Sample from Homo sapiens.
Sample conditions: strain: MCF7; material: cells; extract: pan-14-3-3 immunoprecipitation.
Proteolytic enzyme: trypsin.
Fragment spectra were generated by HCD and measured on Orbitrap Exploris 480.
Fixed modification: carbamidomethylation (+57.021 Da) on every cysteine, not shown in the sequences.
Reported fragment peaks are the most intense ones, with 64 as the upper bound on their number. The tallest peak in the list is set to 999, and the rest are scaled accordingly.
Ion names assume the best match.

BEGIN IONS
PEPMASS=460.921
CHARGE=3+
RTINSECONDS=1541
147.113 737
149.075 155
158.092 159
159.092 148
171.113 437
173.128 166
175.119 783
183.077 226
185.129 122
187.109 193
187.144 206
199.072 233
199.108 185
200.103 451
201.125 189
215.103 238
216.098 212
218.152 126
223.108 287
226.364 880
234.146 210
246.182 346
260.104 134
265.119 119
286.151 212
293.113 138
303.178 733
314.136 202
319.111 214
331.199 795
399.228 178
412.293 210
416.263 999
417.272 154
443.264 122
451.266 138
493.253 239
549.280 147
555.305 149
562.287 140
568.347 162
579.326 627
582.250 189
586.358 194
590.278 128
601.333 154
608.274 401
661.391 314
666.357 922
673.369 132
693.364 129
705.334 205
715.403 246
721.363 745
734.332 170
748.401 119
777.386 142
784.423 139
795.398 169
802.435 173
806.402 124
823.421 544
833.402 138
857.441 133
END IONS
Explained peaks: {"175.119": "y1", "303.178": "y2", "416.263": "y3", "579.326": "y4", "666.357": "y5", "795.398": "y6", "412.293": "b4", "586.358": "b6", "715.403": "b7", "802.435": "b8", "158.092": "y1-NH3", "286.151": "y2-NH3", "777.386": "y6-H2O", "568.347": "b6-H2O", "784.423": "b8-H2O"}
What it could be: {"KALVSSESYLQR": 0.99}
Formula: C60H101N17O20 | Calculated monoisotopic mass: 1379.7409 Da | Source protein: Rho guanine nucleotide exchange factor 5 (ARHGEF5, Q12774) | Residues: 1132-1143 | Protein's organism: Homo sapiens